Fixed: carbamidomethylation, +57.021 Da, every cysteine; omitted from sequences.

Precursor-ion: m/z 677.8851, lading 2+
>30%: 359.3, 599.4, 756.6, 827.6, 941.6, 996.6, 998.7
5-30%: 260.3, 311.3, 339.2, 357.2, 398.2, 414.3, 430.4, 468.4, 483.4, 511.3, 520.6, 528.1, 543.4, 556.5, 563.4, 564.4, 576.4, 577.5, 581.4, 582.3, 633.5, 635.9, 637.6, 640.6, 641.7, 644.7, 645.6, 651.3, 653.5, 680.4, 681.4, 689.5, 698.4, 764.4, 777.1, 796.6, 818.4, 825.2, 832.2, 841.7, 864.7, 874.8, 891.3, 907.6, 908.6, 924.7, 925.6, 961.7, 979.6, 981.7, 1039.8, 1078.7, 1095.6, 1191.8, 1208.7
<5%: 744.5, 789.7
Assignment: GS[Formyl]ALGNAVNLAVLK (moderate) or [Formyl]-GSALGNAVNLAVLK (very weak)
Positional isomers that this scan does not fully resolve.
Precursor neutral mass: 1353.756 Da
Peak labels, assuming the first: y2 (260.3), b4-H2O (339.2), b4 (357.2), y3 (359.3), b5 or y8²⁺ (414.3), y4 (430.4), b6-NH3 (511.3), y5 (543.4), y11²⁺ (556.5), b7-NH3 (582.3), b7 (599.4), y13-H2O²⁺ or y6-NH3 (640.6), b8-H2O (680.4), b8-NH3 (681.4), b8 (698.4), y7 (756.6), y8 (827.6), b10-H2O (907.6), b10-NH3 (908.6), b10 (925.6), y9 (941.6), b11-NH3 (979.6), y10-NH3 (981.7), b11 (996.6), y10 (998.7), b12-NH3 (1078.7), b12 (1095.6), b13-NH3 (1191.8), b13 (1208.7)

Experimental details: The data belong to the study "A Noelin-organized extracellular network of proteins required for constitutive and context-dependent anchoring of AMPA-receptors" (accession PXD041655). Species listed for the study: Mus musculus and Rattus norvegicus. Experimental condition: method: Orbitrap Elite, nanoLC-MS/MS, CID top-10, positive; genotype: wild type; treatment: affinity purification with anti-GluA1-4 antibody mix. Cleaved with trypsin. Fragmentation was done with CID. Low-resolution MS/MS; allow 0.5 m/z on fragment masses.